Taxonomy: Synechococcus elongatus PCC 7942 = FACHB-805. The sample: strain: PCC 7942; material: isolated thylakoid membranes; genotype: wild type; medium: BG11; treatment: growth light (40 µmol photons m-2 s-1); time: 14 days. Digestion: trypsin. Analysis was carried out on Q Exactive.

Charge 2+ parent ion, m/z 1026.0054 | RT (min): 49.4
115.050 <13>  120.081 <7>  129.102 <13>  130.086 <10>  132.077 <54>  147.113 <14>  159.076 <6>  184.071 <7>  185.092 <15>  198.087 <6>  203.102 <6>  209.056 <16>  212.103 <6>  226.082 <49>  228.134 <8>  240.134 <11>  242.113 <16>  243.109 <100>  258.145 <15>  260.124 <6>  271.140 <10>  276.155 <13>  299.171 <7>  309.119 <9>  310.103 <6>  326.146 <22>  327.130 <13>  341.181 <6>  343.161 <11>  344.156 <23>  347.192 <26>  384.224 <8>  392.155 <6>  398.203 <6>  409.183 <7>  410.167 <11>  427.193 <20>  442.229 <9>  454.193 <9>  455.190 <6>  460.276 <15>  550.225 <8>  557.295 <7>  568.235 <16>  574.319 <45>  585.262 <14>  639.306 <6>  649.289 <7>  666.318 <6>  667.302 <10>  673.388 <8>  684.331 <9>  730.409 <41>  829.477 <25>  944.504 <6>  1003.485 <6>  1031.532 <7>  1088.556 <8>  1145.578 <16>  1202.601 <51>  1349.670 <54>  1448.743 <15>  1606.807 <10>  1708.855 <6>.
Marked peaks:
243.109 b2+
1349.670 y14+
1202.601 y13+
226.082 b2-NH3+
574.319 y5+
730.409 y7+
347.192 y3+
829.477 y8+
344.156 b3+
326.146 b3-H2O+
427.193 b4-H2O+
242.113 int(TTG-H2O)
1145.578 y12+
258.145 y2-H2O+
1448.743 y15+
460.276 y4+
185.092 int(TT-H2O)
585.262 b6-H2O+
147.113 y1+
276.155 y2+
129.102 y1-H2O+
327.130 b3-NH3+
115.050 int(GG)
130.086 y1-NH3+
271.140 int(GVN)
1606.807 y17+
684.331 b7-H2O+
673.388 y6+
384.224 int(GVNL)
1088.556 y11+
228.134 int(NL)
299.171 int(NLA)
120.081 immonium F
557.295 y5-NH3+
1031.532 y10+
944.504 y9+
159.076 int(TG)
260.124 int(TTG)
203.102 int(TT)
Peptide: NQTTGTVFGGGSDVGVNLAEK
P(correct): 99%
Runners-up: -
Modifications: none | Molecular formula: C86H139N25O33 | Calculated mass: 2049.9967 Da | Precursor mass error: -0.2 ppm | Share of listed intensity explained: 75% | Cleavages seen: 18 of 20 | Species: Synechococcus elongatus | Neutral mass: 2049.996 Da | Residues whose order the peaks leave open: N1-Q2, G5-T6